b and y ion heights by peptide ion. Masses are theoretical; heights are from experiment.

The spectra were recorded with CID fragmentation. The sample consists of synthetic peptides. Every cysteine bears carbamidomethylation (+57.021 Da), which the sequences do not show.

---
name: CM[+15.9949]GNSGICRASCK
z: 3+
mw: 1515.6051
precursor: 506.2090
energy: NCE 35
peak_list:
- [147.113, 1, "y(1)"]
- [154.075, 3, "y(2)^2"]
- [233.110, 1, "y(4)^2"]
- [307.143, 13, "y(2)"]
- [308.073, 65, "b(2)"]
- [311.160, 5, "y(5)^2"]
- [391.176, 33, "y(6)^2"]
- [394.175, 20, "y(3)"]
- [447.718, 27, "y(7)^2"]
- [465.213, 19, "y(4)"]
- [476.229, 121, "y(8)^2"]
- [479.138, 242, "b(4)"]
- [519.745, 138, "y(9)^2"]
- [526.707, 3, "b(9)^2"]
- [562.226, 10, "b(10)^2"]
- [566.170, 11, "b(5)"]
- [576.766, 66, "y(10)^2"]
- [605.277, 999, "y(11)^2"]
- [621.314, 19, "y(5)"]
- [623.191, 16, "b(6)"]
- [678.794, 122, "y(12)^2"]
- [685.757, 22, "b(12)^2"]
- [736.275, 6, "b(7)"]
- [781.344, 11, "y(6)"]
- [894.428, 3, "y(7)"]
- [951.450, 1, "y(8)"]
- [1052.407, 3, "b(9)"]
- [1210.476, 1, "b(11)"]

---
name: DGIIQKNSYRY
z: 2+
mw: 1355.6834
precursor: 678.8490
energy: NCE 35
peak_list:
- [286.140, 111, "b(3)"]
- [328.192, 6, "b(6)^2"]
- [338.182, 42, "y(2)"]
- [385.214, 5, "b(7)^2"]
- [399.224, 46, "b(4)"]
- [415.711, 35, "y(6)^2"]
- [479.741, 34, "y(7)^2"]
- [501.246, 51, "y(3)"]
- [510.261, 28, "b(9)^2"]
- [527.282, 67, "b(5)"]
- [536.283, 308, "y(8)^2"]
- [588.278, 369, "y(4)"]
- [588.312, 369, "b(10)^2"]
- [592.825, 97, "y(9)^2"]
- [621.336, 999, "y(10)^2"]
- [655.377, 72, "b(6)"]
- [702.321, 441, "y(5)"]
- [769.420, 50, "b(7)"]
- [830.416, 447, "y(6)"]
- [856.452, 22, "b(8)"]
- [958.474, 455, "y(7)"]
- [1019.516, 17, "b(9)"]
- [1071.558, 106, "y(8)"]
- [1175.617, 13, "b(10)"]
- [1184.642, 3, "y(9)"]
- [1241.664, 1, "y(10)"]

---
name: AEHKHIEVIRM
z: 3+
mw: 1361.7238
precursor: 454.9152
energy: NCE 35
peak_list:
- [150.058, 11, "y(1)"]
- [201.087, 102, "b(2)"]
- [210.125, 4, "y(3)^2"]
- [302.154, 37, "b(5)^2"]
- [306.159, 54, "y(2)"]
- [324.181, 13, "y(5)^2"]
- [338.146, 112, "b(3)"]
- [358.696, 225, "b(6)^2"]
- [380.723, 142, "y(6)^2"]
- [419.243, 236, "y(3)"]
- [423.217, 279, "b(7)^2"]
- [449.252, 338, "y(7)^2"]
- [466.241, 84, "b(4)"]
- [472.751, 67, "b(8)^2"]
- [513.300, 230, "y(8)^2"]
- [518.312, 533, "y(4)"]
- [529.293, 10, "b(9)^2"]
- [581.829, 999, "y(9)^2"]
- [603.300, 33, "b(5)"]
- [607.344, 38, "b(10)^2"]
- [646.351, 49, "y(10)^2"]
- [647.354, 571, "y(5)"]
- [716.384, 17, "b(6)"]
- [760.439, 107, "y(6)"]
- [845.426, 10, "b(7)"]
- [897.497, 92, "y(7)"]
- [944.495, 1, "b(8)"]
- [1025.592, 1, "y(8)"]
- [1057.579, 1, "b(9)"]

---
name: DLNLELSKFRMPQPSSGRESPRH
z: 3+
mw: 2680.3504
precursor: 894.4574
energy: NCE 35
peak_list:
- [312.178, 9, "y(2)"]
- [313.156, 10, "y(5)^2"]
- [343.161, 129, "b(3)"]
- [409.231, 71, "y(3)"]
- [419.718, 35, "y(7)^2"]
- [456.245, 122, "b(4)"]
- [457.253, 13, "b(8)^2"]
- [463.234, 43, "y(8)^2"]
- [496.263, 215, "y(4)"]
- [506.750, 13, "y(9)^2"]
- [555.276, 119, "y(10)^2"]
- [585.288, 119, "b(5)"]
- [608.838, 124, "b(10)^2"]
- [619.305, 46, "y(11)^2"]
- [625.305, 126, "y(5)"]
- [667.832, 157, "y(12)^2"]
- [674.358, 93, "b(11)^2"]
- [698.372, 93, "b(6)"]
- [722.884, 65, "b(12)^2"]
- [733.352, 285, "y(13)^2"]
- [781.406, 93, "y(6)"]
- [785.404, 142, "b(7)"]
- [786.914, 214, "b(13)^2"]
- [811.402, 482, "y(14)^2"]
- [835.440, 75, "b(14)^2"]
- [838.428, 450, "y(7)"]
- [878.956, 305, "b(15)^2"]
- [884.937, 579, "y(15)^2"]
- [913.499, 58, "b(8)"]
- [925.460, 17, "y(8)"]
- [948.984, 44, "y(16)^2"]
- [950.983, 175, "b(17)^2"]
- [992.500, 216, "y(17)^2"]
- [1012.492, 32, "y(9)"]
- [1049.042, 114, "y(18)^2"]
- [1060.567, 118, "b(9)"]
- [1093.555, 999, "b(19)^2"]
- [1109.545, 124, "y(10)"]
- [1113.563, 133, "y(19)^2"]
- [1170.105, 53, "y(20)^2"]
- [1185.597, 204, "b(21)^2"]
- [1216.668, 124, "b(10)"]
- [1237.603, 21, "y(11)"]
- [1263.648, 571, "b(22)^2"]
- [1283.669, 17, "y(22)^2"]
- [1334.656, 13, "y(12)"]
- [1347.709, 97, "b(11)"]
- [1444.762, 4, "b(12)"]
- [1465.696, 14, "y(13)"]
- [1572.820, 75, "b(13)"]
- [1756.905, 2, "b(15)"]
- [1768.866, 2, "y(15)"]
- [1896.961, 3, "y(16)"]
- [1900.959, 8, "b(17)"]

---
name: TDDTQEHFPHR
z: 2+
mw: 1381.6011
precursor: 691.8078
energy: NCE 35
peak_list:
- [217.082, 25, "b(2)"]
- [312.178, 39, "y(2)"]
- [332.109, 32, "b(3)"]
- [409.231, 999, "y(3)"]
- [414.162, 16, "b(7)^2"]
- [433.157, 37, "b(4)"]
- [475.733, 23, "y(7)^2"]
- [526.257, 420, "y(8)^2"]
- [536.223, 1, "b(9)^2"]
- [556.299, 531, "y(4)"]
- [561.215, 26, "b(5)"]
- [583.771, 462, "y(9)^2"]
- [604.752, 9, "b(10)^2"]
- [641.284, 35, "y(10)^2"]
- [822.401, 211, "y(6)"]
- [827.317, 335, "b(7)"]
- [950.459, 69, "y(7)"]
- [974.385, 723, "b(8)"]
- [1051.507, 18, "y(8)"]
- [1071.438, 21, "b(9)"]
- [1166.534, 27, "y(9)"]
- [1208.497, 141, "b(10)"]